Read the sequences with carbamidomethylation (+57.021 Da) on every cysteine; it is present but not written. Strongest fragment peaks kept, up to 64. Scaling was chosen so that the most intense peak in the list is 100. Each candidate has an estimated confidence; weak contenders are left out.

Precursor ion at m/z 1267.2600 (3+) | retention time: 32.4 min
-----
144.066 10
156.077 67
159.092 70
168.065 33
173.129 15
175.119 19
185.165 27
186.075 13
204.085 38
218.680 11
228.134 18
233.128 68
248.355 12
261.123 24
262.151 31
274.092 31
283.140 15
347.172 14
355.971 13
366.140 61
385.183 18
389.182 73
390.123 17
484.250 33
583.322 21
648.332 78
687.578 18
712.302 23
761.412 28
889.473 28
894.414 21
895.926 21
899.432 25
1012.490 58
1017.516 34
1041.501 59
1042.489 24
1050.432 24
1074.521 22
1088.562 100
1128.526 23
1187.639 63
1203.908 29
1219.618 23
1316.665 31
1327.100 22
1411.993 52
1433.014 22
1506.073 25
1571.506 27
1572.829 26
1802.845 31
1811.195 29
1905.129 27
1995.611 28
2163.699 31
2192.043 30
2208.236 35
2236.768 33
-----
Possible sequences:
1) AYQDMDIDKVDELMTDITEQQEVAQQISDAISR at M+1, probability 0.85
Elemental formula: C158H256N42O62S2 | Calculated monoisotopic mass: 3797.7612 Da | Explained intensity: 23% | Protein match: Charged multivesicular body protein 4a (CHMP4A, Q9BY43) | Position in protein: 116-148 | Species: Homo sapiens | Precursor neutral mass: 3798.758 Da (M+1 peak) | Order not shown by the fragments: A1-E12, L13-Q21, S28-I31
Marked peaks:
- y1 +R, 175.12
- y2 +S, 262.15
- y6, 648.33
- y7 +I, 761.41
- y8 +Q, 889.47
- y9 +Q, 1017.52
- y10 +A, 1088.56
- y11 +V, 1187.64
- y12 +E, 1316.67
- b12^2, 712.30

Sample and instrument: Species of origin: Homo sapiens. Sample details: strain: HEK293T; material: virus-like particles; genotype: GAG-unrelated bait (control). Digestion of the proteins employed trypsin. Note that fragmentation was by HCD.